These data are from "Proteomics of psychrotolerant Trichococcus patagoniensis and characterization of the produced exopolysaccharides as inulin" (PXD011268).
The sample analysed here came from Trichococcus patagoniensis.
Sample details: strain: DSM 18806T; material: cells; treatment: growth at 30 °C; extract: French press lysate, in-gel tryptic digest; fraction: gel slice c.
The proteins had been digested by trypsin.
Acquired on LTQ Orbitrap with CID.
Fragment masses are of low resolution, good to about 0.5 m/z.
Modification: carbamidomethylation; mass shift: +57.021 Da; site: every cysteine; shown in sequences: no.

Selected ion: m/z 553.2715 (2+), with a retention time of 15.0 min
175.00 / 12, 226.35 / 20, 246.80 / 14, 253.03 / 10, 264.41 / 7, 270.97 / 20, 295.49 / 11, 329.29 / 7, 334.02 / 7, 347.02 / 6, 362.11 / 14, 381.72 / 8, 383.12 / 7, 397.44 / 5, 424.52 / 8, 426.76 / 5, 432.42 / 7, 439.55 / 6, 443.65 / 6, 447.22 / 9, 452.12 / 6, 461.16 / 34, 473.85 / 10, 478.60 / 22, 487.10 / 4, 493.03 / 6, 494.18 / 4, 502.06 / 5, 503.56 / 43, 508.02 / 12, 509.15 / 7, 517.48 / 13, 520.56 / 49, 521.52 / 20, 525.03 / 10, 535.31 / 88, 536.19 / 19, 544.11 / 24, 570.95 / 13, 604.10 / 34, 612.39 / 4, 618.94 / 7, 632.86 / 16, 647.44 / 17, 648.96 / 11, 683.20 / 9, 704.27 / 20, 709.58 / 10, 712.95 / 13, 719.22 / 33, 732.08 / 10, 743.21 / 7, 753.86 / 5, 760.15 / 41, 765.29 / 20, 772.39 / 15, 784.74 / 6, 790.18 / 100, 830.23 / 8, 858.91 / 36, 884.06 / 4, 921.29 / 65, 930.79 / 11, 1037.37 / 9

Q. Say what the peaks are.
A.
175.00,y1
452.12,y8-18(2+)
461.16,y8(2+)
502.06,b5
544.11,prec-18(2+)
604.10,y5
704.27,b7
719.22,y6
790.18,y7
921.29,y8

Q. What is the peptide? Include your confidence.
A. IAMADSDVQR
Probability correct: 99%

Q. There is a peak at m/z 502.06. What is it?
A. The ion b5 accounts for m/z 502.06: the first 5 residues (IAMAD), charge 1+.

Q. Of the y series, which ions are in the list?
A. y1, y5, y6, y7 and y8.

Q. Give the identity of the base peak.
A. The peak at m/z 790.18 is y7: the last 7 residues (ADSDVQR), charge 1+.